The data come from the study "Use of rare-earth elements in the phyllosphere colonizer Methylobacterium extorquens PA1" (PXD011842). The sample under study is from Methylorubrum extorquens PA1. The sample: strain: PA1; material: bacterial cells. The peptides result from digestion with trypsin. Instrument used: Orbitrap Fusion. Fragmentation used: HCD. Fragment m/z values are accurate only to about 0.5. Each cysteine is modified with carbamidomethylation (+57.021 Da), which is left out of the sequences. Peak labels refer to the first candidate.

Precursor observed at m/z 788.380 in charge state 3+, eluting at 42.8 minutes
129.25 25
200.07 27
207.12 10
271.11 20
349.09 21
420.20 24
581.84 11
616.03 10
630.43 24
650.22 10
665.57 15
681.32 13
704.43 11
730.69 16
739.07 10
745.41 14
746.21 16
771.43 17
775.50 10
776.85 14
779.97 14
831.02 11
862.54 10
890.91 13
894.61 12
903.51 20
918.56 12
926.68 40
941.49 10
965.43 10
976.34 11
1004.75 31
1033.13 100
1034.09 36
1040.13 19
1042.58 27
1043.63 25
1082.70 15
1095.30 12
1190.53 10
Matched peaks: y7 = 704.43, y8 = 775.50, y10 = 903.51, y13 = 1190.53, y18++ = 862.54, y19++ = 890.91, y20++ = 926.68, y21++ = 976.34, y22++ = 1004.75, y23++ = 1033.13, y24++ = 1082.70, b2 = 129.25, b3 = 200.07, b15++ = 616.03, b16++ = 665.57, b22++ = 894.61, b23+++ = 650.22, b26++ = 1095.30, b23-H2O++ = 965.43, a4 = 271.11, b26+++ or b17++ = 730.69
Leading candidate: GAAVGGVAGHMAGHGVMGAAAGCALGR
Conf.: 0.50
Alternative assignments: GAAVGGVAGHMAGHGVMGAAAGCAIGR 0.50
Leucine and isoleucine cannot be told apart here.
Precursor neutral mass: 2362.118 Da